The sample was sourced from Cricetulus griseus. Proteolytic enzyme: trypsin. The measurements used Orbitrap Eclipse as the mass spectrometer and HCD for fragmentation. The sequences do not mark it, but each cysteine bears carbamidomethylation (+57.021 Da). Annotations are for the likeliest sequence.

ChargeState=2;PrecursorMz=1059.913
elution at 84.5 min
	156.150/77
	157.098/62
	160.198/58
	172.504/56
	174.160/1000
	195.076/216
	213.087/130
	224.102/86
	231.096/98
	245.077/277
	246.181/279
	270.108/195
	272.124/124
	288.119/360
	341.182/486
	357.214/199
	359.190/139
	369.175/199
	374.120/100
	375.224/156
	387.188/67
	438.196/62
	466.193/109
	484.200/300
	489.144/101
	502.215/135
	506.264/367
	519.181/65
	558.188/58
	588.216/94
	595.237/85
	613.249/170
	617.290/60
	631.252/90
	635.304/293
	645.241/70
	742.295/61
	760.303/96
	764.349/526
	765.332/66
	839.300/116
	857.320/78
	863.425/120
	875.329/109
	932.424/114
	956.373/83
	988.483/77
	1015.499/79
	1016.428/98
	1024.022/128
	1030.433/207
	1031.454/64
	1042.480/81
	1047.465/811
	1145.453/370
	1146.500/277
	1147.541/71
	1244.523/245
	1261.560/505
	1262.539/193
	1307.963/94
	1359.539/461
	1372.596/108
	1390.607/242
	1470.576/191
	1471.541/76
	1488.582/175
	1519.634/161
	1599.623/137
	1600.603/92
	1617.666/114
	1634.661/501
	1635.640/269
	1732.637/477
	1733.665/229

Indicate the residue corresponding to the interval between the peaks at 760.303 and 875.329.
Between the peaks lies a gap of 115.026, matching aspartate (D), for which the residue mass is 115.027.

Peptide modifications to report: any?
The answer is yes: phosphorylation on S11.

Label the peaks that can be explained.
157.098 internal GV; 213.087 b2-H2O; 231.096 b2; 245.077 internal DE; 246.181 y2; 270.108 b3-H2O; 272.124 internal GVD; 288.119 b3; 357.214 y3-H2O; 359.190 a4; 369.175 b4-H2O; 374.120 internal DEE; 375.224 y3; 387.188 b4; 484.200 b5-H2O; 489.144 internal DEED; 502.215 b5; 506.264 y4; 613.249 b6-H2O; 617.290 y5-H2O; 631.252 b6; 635.304 y5; 742.295 b7-H2O; 760.303 b7; 764.349 y6; 857.320 b8-H2O; 863.425 y7; 875.329 b8; 956.373 b9-H2O; 1030.433 y8; 1047.465 y9-H3PO4; 1145.453 y9; 1244.523 y10; 1261.560 y11-H3PO4; 1359.539 y11; 1390.607 y12-H3PO4; 1470.576 y12-H2O; 1471.541 y12-NH3; 1488.582 y12; 1519.634 y13-H3PO4; 1599.623 y13-H2O; 1600.603 y13-NH3; 1634.661 y14-H3PO4; 1732.637 y14

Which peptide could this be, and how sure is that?
ETGVDEEDVDS[+79.9663]VEEMEVK
Estimated confidence: firm